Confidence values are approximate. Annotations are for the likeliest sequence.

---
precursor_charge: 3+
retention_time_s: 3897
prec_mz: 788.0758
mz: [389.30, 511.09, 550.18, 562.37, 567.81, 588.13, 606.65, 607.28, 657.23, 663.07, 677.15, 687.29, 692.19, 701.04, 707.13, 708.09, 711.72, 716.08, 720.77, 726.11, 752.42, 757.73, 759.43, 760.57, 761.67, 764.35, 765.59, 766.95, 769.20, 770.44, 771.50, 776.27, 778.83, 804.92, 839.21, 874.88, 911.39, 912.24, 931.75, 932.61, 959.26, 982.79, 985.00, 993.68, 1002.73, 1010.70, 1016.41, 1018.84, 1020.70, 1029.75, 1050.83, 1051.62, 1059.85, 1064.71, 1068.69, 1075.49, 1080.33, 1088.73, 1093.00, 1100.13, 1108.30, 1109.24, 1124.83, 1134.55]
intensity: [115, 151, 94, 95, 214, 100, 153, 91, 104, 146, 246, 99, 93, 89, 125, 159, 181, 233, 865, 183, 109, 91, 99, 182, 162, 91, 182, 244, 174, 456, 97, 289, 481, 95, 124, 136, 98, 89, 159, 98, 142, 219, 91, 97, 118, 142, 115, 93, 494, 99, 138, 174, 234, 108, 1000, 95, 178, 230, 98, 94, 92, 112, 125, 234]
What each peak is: y20²⁺ 1068.69; b14²⁺ 720.77; y9 1020.70; y12²⁺ 677.15; y10 1134.55; y18²⁺ 982.79; b10 1010.70; b9 or y16²⁺ 911.39
Putative peptide: LIGDAAKNQVAM(ox)NPTQTIFDAK 0.90
Monoisotopic mass: 2361.1998 Da
Mass error: +2.4 ppm
Backbone bonds with an ion: 6 of 21
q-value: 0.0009
Source protein: Heat shock 70 kDa protein cognate 4 (Hsc70-4, P11147)
Location: 50-71

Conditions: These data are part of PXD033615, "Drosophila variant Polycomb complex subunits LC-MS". The sample was taken from Drosophila melanogaster. Affinity purification mass spectrometry of crosslinked Polycomb complex subunits from Drosophila embryo nuclei was used to identify alternative PRC2 forms and variant PRC1 complexes. Tagged bait proteins were purified with BioTAP-XL tandem affinity purification or a split-tag approach that requires two subunits to be tagged at once. Conditions of this sample: material: embryo nuclear extract; time: 12 to 24 h embryos; treatment: bait Ez and jing (split-tag); genotype: split-tag transgenic line; method: split-tag affinity purification. The enzyme used for digestion was trypsin. Fragmentation by CID. Fragment m/z values are accurate only to about 0.5.